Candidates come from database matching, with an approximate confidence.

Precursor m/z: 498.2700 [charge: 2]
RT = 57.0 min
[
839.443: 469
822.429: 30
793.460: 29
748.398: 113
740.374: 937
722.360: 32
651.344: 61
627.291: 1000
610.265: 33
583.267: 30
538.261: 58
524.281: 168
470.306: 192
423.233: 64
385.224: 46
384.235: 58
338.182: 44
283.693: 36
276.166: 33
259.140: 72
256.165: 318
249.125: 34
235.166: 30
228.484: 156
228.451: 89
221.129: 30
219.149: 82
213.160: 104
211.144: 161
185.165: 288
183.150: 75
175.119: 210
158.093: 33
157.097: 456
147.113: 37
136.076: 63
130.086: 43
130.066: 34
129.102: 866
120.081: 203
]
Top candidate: GVVLCTFTR 0.99
Elemental formula: C44H74N12O12S; Calculated monoisotopic mass: 994.5270 Da; Precursor error: -1.5 ppm; Matched intensity: 78%; Backbone bonds with an ion: 7 of 8; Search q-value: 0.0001; Protein's organism: Homo sapiens; Precursor neutral mass: 994.525 Da; Order not shown by the fragments: G1-V2
Annotated peaks: 120.081 is Imm-F | 129.102 is a2 | 157.097 is b2 | 158.093 is y1-NH3 | 175.119 is y1 | 185.165 is internal-VL-CO | 213.160 is internal-VL | 256.165 is b3 | 259.140 is y2-NH3 | 276.166 is y2 | 423.233 is y3 | 524.281 is y4 | 610.265 is y5-NH3 | 627.291 is y5 | 722.360 is y6-H2O | 740.374 is y6 | 839.443 is y7

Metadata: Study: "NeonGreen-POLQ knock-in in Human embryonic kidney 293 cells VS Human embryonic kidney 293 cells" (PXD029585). Taxon: Homo sapiens. Conditions of this sample: strain: HEK-293T; material: nuclear extract; extract: mNeonGreen-Trap immunoprecipitation. Protein digestion was performed with trypsin. How were the spectra acquired? On Orbitrap Exploris 480, using HCD.